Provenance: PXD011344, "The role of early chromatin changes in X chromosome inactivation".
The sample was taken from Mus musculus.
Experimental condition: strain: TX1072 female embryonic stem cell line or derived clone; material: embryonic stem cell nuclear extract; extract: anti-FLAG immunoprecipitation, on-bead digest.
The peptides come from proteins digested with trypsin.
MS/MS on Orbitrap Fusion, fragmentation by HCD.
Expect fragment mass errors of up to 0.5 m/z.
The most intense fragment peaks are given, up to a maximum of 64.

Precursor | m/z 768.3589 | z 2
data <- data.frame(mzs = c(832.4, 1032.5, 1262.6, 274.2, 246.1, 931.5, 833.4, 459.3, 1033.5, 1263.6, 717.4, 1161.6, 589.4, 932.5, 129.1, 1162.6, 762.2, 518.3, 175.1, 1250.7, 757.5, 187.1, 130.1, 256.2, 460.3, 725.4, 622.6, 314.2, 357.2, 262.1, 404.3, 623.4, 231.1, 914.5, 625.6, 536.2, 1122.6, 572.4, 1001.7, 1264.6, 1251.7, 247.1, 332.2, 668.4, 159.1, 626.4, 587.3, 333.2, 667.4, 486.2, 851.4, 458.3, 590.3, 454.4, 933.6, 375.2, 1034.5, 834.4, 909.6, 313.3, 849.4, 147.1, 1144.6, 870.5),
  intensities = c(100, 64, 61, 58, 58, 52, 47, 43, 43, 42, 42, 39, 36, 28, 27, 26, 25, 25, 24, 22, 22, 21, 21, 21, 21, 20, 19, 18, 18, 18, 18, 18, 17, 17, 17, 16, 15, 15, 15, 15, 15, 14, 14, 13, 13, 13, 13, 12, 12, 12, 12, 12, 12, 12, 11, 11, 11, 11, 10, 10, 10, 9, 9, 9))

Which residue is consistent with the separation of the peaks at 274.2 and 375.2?
A residue mass of 101.0, that of threonine (T), matches the observed gap of 101.0.

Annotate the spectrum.
175.1 y1 +R, 262.1 y2 +S, 333.2 y3 +A, 404.3 y4 +A, 518.3 y5 +N, 589.4 y6 +A, 717.4 y7 +Q, 832.4 y8 +D, 931.5 y9 +V, 1032.5 y10 +T, 1161.6 y11 +E, 1262.6 y12 +T, 274.2 b2 +SW, 375.2 b3 +T, 914.5 y9-NH3, 256.2 b2-H2O, 357.2 b3-H2O, 486.2 b4-H2O, 587.3 b5-H2O, 246.1 a2, 159.1 W immonium, 590.3 y6 M+1, 833.4 y8 M+1, 932.5 y9 M+1, 1033.5 y10 M+1, 1162.6 y11 M+1, 1263.6 y12 M+1

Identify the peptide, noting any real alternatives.
1. SWTETVDQANAASR	secure

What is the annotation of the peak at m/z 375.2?
m/z 375.2 is labelled b3, which refers to the first 3 residues (SWT), charge 1+.

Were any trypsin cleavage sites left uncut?
No.

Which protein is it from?
Armadillo repeat containing, X-linked 4 (Armcx4, E9PWM3), residues 1183 to 1196.